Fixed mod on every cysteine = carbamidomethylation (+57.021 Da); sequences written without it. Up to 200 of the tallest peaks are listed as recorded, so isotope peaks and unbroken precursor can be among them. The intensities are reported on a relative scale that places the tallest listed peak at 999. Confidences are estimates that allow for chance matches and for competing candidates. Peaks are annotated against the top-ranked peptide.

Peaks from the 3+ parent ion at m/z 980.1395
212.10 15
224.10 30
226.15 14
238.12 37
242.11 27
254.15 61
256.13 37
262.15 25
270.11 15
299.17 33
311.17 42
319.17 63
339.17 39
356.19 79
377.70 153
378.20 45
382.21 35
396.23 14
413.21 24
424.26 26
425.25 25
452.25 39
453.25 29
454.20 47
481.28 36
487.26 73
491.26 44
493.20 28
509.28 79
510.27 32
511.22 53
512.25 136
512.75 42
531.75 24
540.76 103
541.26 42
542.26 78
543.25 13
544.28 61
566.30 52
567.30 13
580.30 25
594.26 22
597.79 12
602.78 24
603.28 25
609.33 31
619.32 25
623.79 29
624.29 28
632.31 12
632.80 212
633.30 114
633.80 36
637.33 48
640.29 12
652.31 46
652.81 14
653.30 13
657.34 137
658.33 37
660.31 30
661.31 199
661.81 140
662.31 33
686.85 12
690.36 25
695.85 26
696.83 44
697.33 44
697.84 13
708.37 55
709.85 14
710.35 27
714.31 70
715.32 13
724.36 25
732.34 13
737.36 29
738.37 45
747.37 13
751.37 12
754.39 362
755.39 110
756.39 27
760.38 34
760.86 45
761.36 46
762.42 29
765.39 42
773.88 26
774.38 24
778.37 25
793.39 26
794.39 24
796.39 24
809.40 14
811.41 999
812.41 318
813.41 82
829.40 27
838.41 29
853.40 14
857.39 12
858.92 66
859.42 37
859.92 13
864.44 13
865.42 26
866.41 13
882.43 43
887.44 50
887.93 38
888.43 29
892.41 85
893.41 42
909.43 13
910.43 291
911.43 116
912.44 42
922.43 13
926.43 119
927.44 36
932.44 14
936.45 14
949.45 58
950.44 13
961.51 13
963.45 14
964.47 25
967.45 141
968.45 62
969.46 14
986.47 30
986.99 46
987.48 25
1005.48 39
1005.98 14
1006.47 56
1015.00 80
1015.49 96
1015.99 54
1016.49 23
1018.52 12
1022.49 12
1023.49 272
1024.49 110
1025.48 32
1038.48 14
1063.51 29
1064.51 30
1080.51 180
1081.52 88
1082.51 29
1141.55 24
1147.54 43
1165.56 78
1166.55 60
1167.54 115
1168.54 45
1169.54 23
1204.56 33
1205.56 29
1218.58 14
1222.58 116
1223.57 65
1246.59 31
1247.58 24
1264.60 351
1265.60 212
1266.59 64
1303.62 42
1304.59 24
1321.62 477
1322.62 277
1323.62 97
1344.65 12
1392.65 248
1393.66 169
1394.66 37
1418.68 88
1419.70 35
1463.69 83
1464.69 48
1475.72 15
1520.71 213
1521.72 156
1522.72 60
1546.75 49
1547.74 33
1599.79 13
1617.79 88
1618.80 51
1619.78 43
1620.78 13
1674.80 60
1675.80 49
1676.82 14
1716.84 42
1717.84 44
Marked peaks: no ion series assigned
Proposed sequence: no confident match
Measured neutral mass: 2937.397 Da

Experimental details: The study tests whether label-free auto-cathodoluminescence scanning electron microscopy can distinguish the molecular composition of isolated extracellular matrix gels, using mass spectrometry proteomics as confirmation. Gels analysed include bovine collagen, rat-tail collagen laminated with human fibrin, and rat collagen gels remodelled by primary human smooth muscle cells for 2 or 4 weeks and then decellularized. Spectra were acquired on Q Exactive. Fragment tolerance: 0.5 m/z.